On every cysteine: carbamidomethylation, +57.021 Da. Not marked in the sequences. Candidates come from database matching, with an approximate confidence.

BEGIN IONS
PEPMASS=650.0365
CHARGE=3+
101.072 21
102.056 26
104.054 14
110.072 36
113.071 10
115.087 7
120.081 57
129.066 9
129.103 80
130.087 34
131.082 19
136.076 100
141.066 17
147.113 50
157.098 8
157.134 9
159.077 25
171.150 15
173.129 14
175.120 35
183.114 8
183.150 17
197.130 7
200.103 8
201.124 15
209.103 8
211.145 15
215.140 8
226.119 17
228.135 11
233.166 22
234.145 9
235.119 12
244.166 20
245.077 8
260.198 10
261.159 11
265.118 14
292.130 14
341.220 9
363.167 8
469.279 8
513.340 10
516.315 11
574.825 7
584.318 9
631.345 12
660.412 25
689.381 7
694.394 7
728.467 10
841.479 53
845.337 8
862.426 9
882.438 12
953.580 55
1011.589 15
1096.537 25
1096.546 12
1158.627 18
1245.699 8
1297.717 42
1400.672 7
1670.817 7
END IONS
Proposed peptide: NNNKLPSNLPQLQNLIK
Estimated probability: 0.90
Molecular formula: C85H146N26O26
Precursor mass error: -1.3 ppm
Explained intensity: 25%
Backbone bonds with an ion: 7 of 16
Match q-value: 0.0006
From protein: Protein SDA1 homolog (SDAD1, Q9NVU7)
Protein positions: 5-21
Organism: Homo sapiens
Measured neutral mass: 1947.088 Da
Ion assignments: 129.103 [y1-H2O]; 953.580 [y8]; 147.113 [y1]; 130.087 [y1-NH3]; 101.072 [Imm-Q]; 244.166 [y4^2]; 882.438 [b8]; 260.198 [y2]; 728.467 [y6]; 584.318 [b5]

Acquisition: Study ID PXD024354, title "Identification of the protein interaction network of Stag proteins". Sample from Homo sapiens. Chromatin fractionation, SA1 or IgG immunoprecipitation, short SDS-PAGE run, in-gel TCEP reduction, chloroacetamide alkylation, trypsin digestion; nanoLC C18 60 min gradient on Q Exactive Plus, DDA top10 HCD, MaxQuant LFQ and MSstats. Conditions of this sample: strain: HCT116 RAD21-mAID-mClover OsTIR1; material: chromatin-bound protein immunoprecipitate. The proteins underwent trypsin digestion. Multiply charged fragments may be listed at their singly charged m/z, since the data were charge-deconvoluted.